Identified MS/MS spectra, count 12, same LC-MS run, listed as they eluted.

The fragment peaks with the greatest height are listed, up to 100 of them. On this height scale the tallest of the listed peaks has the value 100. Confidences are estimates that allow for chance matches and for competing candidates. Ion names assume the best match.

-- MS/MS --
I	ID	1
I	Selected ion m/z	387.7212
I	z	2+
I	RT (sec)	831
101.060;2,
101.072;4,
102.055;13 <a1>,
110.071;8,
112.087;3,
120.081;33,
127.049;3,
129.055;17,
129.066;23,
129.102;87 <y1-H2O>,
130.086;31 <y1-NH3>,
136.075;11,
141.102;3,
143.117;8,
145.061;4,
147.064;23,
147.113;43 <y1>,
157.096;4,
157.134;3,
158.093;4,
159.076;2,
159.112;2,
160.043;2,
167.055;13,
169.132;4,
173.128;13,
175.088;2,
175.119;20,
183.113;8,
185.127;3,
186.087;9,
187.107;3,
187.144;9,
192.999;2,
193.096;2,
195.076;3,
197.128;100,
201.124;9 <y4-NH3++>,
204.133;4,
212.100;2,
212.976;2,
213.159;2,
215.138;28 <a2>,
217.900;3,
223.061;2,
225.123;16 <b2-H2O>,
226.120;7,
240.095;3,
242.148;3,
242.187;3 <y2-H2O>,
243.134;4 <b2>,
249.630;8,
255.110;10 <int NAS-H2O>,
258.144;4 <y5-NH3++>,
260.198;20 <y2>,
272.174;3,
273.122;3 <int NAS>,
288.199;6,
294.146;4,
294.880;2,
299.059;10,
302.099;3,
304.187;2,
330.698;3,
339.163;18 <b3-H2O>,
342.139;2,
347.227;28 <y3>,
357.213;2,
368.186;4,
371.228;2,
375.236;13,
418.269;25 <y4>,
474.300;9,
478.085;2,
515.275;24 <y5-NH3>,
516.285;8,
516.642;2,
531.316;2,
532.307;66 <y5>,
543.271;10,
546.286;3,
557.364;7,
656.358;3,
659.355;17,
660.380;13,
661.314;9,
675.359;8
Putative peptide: EINASLK
How sure: fairly high

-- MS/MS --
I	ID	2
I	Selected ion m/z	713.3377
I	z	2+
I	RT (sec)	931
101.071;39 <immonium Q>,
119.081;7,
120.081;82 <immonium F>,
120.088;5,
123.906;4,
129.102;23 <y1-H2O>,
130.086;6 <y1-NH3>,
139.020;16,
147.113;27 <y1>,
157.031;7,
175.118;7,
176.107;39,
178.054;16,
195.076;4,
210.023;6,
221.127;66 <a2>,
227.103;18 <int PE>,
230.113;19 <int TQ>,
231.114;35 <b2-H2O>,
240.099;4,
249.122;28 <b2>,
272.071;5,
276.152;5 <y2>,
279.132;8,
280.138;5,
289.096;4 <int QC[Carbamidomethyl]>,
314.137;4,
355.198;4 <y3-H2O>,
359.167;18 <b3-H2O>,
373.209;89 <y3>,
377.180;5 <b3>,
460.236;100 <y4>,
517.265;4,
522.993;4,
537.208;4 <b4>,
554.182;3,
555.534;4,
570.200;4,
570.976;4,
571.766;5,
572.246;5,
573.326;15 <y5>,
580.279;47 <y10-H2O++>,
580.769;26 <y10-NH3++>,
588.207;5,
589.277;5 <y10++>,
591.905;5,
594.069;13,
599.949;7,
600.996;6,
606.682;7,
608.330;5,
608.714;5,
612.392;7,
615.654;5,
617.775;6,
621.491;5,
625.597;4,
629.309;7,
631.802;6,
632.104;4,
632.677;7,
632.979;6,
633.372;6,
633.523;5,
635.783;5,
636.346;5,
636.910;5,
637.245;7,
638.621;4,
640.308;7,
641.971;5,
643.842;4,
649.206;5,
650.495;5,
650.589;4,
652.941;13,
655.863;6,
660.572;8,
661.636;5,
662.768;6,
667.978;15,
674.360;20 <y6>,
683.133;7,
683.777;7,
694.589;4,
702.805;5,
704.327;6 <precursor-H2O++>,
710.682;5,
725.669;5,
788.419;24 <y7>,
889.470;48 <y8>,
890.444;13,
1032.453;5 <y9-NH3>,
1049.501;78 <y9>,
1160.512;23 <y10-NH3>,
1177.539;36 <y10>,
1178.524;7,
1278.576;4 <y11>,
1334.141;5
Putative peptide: FTQC[Carbamidomethyl]TNTISPEK
How sure: high

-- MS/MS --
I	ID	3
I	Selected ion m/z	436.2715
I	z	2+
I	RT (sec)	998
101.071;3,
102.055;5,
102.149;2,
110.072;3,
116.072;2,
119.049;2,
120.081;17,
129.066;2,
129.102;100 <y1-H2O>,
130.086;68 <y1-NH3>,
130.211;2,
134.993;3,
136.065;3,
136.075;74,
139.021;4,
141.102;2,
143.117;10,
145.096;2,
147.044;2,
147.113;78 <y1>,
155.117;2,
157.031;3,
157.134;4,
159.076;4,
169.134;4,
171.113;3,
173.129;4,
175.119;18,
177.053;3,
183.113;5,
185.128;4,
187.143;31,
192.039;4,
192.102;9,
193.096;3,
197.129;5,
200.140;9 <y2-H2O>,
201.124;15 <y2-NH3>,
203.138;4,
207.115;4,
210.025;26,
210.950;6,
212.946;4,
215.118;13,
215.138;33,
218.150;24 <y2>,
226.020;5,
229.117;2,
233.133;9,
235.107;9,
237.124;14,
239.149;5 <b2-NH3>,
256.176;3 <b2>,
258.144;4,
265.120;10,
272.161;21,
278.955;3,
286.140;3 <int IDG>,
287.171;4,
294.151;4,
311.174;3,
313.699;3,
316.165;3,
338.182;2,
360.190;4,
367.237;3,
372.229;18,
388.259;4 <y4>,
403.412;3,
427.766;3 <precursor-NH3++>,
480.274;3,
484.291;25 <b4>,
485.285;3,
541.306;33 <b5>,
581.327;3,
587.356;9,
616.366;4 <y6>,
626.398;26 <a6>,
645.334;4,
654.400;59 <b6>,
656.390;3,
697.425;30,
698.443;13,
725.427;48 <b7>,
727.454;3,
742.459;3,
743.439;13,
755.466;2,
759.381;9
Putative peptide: VRIDGLAK
How sure: fairly high

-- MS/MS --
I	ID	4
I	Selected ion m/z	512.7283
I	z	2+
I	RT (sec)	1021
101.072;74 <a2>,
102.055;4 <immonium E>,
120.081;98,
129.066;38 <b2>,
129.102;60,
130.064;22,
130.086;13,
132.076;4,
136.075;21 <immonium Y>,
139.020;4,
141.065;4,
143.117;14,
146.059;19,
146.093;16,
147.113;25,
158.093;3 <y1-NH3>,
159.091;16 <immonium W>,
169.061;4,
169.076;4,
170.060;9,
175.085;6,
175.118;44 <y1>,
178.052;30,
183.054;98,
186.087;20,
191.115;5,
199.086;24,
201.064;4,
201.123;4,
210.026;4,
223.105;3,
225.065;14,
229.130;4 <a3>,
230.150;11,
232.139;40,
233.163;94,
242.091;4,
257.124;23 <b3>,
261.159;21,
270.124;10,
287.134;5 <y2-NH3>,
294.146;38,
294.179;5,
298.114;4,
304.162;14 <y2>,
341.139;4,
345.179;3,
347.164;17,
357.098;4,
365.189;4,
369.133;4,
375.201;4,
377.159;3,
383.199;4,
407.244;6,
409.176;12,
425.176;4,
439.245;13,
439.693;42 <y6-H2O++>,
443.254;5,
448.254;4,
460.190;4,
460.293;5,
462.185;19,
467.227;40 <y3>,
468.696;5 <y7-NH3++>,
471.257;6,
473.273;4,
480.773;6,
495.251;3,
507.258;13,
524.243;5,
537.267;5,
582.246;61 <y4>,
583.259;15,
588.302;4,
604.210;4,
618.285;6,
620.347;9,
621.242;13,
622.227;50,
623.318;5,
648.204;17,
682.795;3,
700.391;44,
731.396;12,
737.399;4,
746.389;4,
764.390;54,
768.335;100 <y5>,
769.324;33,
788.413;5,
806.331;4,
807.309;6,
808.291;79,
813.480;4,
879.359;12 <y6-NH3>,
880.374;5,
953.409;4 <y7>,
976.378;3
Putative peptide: AGQWDYER
How sure: high

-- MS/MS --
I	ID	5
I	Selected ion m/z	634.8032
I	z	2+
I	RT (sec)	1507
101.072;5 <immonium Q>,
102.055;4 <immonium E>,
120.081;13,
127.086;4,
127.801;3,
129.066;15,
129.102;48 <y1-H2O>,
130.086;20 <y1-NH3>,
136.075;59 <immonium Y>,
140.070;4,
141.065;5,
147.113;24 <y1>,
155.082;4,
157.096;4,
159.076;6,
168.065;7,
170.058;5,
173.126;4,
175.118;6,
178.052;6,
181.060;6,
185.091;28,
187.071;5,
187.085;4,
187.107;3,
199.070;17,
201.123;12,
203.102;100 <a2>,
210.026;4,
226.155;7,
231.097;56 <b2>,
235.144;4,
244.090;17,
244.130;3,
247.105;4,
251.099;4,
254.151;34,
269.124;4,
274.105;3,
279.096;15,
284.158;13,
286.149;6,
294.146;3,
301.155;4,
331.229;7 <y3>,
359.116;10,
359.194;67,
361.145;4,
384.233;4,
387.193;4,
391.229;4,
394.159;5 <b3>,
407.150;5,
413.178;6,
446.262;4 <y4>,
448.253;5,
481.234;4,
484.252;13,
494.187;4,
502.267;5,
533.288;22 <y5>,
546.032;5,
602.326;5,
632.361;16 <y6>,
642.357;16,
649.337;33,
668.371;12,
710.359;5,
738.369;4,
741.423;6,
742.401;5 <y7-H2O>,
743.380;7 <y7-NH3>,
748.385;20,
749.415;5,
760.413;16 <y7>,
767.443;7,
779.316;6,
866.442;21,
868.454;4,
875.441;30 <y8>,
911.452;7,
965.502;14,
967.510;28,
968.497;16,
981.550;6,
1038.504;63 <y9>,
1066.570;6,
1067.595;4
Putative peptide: TEYDQVSDALK
How sure: high

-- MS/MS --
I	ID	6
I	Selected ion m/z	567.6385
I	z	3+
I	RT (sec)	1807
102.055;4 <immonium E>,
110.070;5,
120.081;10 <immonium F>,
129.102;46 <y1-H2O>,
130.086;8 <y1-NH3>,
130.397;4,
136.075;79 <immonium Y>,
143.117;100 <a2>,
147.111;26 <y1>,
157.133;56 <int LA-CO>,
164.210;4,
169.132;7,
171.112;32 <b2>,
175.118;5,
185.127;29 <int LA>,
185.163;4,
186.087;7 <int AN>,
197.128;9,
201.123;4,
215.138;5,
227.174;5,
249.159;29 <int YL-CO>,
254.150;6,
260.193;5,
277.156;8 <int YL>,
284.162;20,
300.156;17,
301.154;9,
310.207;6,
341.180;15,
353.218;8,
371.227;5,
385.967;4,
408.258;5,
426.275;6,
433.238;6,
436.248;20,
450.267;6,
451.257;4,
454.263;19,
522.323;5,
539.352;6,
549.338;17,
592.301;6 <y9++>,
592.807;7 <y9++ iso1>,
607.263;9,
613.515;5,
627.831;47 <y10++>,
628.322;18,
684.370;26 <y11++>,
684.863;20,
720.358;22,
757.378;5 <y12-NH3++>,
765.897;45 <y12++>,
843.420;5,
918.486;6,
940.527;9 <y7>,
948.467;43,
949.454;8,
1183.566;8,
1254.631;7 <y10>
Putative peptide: AVYLANEFKENFKK
How sure: fairly high

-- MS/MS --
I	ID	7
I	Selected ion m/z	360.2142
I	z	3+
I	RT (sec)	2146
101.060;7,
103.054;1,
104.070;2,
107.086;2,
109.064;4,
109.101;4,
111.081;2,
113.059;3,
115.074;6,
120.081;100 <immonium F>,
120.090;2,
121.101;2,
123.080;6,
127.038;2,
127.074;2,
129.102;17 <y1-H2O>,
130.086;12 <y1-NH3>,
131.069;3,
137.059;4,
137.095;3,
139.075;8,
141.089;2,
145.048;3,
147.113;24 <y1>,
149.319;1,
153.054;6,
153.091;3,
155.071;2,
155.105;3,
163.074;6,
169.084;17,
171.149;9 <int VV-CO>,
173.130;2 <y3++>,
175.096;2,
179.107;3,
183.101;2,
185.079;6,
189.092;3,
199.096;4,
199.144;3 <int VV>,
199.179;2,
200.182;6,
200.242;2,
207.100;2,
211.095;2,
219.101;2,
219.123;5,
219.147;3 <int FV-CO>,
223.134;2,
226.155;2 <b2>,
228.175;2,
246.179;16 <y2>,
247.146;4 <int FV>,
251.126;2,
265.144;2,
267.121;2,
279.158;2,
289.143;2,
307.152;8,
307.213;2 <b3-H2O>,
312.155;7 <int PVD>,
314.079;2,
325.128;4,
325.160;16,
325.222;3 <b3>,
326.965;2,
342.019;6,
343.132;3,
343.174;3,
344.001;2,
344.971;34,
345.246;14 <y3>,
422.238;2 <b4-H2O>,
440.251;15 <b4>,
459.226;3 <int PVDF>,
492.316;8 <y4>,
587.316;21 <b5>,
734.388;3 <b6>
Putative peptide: KPVDFFVVK
How sure: high

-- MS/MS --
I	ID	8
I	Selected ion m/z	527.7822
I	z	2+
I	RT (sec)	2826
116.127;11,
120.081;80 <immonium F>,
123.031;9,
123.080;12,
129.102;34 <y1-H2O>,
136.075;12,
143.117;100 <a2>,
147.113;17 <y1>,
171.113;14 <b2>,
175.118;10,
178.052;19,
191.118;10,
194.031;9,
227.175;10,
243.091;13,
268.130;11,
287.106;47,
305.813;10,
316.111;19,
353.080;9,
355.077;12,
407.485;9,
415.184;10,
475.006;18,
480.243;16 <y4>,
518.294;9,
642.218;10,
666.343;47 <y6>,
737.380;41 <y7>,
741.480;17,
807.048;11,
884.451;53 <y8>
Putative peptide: GIFASVFGEK
How sure: high

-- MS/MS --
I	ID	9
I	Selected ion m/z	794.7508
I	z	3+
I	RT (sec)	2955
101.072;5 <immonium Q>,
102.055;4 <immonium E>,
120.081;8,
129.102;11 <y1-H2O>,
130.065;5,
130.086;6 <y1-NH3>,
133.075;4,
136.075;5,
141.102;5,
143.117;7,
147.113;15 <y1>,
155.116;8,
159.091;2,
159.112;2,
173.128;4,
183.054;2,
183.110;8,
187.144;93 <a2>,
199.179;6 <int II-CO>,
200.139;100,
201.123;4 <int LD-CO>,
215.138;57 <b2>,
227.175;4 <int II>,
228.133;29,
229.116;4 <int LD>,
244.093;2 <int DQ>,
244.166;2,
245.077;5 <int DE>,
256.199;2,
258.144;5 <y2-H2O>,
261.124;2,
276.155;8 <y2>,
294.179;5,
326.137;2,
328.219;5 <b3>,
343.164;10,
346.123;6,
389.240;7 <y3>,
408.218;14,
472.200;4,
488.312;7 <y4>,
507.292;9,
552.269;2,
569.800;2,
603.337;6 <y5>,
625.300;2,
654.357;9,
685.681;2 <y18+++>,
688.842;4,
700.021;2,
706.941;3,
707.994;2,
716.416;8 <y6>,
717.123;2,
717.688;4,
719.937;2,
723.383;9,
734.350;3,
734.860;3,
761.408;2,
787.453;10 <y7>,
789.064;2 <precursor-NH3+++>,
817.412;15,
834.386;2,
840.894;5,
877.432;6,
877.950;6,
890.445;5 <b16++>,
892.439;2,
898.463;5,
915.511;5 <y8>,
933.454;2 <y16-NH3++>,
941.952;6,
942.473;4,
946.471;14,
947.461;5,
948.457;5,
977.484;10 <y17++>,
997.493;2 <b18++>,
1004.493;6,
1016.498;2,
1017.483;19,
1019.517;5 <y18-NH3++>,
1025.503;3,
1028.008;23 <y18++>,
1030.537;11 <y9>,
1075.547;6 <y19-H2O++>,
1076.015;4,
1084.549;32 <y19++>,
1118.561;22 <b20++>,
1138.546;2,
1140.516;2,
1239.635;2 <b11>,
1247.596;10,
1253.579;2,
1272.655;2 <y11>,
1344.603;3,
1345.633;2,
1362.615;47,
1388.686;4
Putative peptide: TIITAEHTKDELDQALDVIEK
How sure: high
Apparently also in the isolation window: NIDETAEYFVNFK/2 at m/z 795.38, with 228.133 is b2, 294.179 is y2, 472.200 is b4, 507.292 is y4, 654.357 is y5, 1247.596 is y10, 1362.615 is y11

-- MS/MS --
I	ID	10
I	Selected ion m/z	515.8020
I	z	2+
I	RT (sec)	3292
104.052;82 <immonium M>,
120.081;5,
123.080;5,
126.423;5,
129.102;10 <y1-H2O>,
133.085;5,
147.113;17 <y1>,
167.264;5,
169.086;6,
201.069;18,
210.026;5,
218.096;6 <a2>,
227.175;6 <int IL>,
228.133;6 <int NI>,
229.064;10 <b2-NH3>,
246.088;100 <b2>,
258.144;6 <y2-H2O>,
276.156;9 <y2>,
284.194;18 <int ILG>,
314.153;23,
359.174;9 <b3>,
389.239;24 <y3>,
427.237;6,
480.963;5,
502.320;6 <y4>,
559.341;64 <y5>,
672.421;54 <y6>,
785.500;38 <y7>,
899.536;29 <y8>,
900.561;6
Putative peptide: MNILGLIEK
How sure: high

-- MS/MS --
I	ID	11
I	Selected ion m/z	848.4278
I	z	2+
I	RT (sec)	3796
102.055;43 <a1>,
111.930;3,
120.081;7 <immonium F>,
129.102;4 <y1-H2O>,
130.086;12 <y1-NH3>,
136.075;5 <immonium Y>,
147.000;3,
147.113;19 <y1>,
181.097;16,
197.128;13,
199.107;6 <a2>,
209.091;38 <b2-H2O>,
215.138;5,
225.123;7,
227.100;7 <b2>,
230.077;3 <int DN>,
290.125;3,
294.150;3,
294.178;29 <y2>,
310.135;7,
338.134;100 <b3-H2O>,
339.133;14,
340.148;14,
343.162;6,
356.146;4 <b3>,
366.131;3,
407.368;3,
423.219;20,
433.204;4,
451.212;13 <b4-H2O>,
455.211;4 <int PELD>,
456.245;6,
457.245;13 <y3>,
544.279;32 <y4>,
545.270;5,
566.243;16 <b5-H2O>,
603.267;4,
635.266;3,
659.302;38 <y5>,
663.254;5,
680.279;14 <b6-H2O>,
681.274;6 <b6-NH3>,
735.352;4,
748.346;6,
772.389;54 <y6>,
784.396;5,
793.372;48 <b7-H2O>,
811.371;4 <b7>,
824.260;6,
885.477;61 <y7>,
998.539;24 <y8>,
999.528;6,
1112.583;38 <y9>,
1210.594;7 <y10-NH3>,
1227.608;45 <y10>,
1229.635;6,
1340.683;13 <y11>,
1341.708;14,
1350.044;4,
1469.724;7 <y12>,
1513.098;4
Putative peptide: EPELDNLLLDSYFK
How sure: high

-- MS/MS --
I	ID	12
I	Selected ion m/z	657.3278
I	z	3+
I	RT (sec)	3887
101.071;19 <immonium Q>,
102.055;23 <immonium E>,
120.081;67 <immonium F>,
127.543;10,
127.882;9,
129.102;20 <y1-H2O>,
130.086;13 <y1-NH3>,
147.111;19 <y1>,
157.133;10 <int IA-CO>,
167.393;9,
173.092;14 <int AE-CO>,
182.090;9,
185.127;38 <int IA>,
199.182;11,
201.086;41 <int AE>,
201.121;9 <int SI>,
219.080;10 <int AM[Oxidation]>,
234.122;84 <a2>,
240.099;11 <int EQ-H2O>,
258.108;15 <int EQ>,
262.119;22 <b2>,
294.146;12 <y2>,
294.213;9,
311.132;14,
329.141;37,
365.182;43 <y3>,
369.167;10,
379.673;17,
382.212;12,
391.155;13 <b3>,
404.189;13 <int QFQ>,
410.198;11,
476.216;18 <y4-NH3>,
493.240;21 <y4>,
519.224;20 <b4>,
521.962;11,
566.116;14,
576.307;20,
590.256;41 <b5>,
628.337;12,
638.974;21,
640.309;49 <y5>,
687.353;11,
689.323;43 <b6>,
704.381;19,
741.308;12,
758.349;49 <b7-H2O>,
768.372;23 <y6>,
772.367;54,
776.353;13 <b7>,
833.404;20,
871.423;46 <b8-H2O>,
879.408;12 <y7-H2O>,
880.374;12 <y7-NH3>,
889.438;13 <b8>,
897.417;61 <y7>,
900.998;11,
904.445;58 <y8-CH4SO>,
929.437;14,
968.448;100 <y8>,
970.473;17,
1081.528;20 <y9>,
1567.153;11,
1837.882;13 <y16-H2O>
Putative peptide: NFEQAVSIIAEQFQAM[Oxidation]K
How sure: high

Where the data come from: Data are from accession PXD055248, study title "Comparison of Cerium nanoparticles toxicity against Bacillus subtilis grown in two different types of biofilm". The specimen is from Bacillus subtilis. The study compares the proteome of Bacillus subtilis grown in two biofilm modes, pellicle biofilm and swarming, and the bacterial response to cerium oxide and SiO2 nanoparticles at high and low concentrations in each mode. Shotgun proteomics was used to find differences linked to growth mode, such as sporulation, and to nanoparticle exposure, such as iron homeostasis. Sample details: strain: NCIB3610. Digestion of the proteins employed trypsin. These spectra were measured on Q Exactive.